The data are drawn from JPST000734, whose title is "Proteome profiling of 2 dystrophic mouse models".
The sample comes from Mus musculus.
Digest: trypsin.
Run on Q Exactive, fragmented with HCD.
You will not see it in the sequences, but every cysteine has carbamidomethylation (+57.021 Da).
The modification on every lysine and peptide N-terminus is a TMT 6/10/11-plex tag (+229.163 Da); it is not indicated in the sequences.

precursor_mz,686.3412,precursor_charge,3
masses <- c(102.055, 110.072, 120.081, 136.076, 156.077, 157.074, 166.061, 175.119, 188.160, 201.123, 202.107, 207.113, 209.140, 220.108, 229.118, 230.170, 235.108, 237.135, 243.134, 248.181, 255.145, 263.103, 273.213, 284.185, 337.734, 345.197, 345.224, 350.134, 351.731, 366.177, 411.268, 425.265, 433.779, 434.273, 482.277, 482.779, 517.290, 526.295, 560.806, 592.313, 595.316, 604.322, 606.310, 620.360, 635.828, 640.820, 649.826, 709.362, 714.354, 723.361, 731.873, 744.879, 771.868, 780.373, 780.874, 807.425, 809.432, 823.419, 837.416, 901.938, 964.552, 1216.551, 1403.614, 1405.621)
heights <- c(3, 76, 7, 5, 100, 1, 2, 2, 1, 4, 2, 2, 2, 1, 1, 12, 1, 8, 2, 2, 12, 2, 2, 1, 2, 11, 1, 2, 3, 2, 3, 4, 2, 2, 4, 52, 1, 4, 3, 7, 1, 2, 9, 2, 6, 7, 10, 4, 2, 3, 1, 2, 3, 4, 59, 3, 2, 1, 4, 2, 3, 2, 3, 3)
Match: DKFDSCSFDLEVH [0.99]
Mods: only the fixed ones | Elemental formula: C85[13C]8H139N19[15N]2O29S | Calculated monoisotopic mass: 2055.9977 Da | Precursor mass error: +2.0 ppm | From protein: Myosin-binding protein C, slow-type (Mybpc1, A0A571BEN1) | Position in protein: 135-147 | Precursor neutral mass: 2056.002 Da | Specificity: one end was not made by the enzyme | Residues the ladder does not order: none
Annotated peaks: y1 156.077, y2 255.145, b1 345.197, b2++ 351.731, b3++ 425.265, b4 964.552, b4++ 482.779, b5++ 526.295, b6++ 606.310, b7++ 649.826, b8++ 723.361, b9++ 780.874, b10++ 837.416, b11++ 901.938, y2-H2O 237.135, y3-H2O 366.177, b5-H2O++ 517.290, b7-H2O++ 640.820, b8-H2O++ 714.354, b9-H2O++ 771.868, internal DL-CO 201.123, internal SF-CO 207.113, internal DL 229.118, internal SF 235.108, internal LE 243.134, internal FD 263.103, internal FDS 350.134, internal KFD 620.360, imm(E) 102.055, imm(H) 110.072, imm(F) 120.081, intact tag 230.170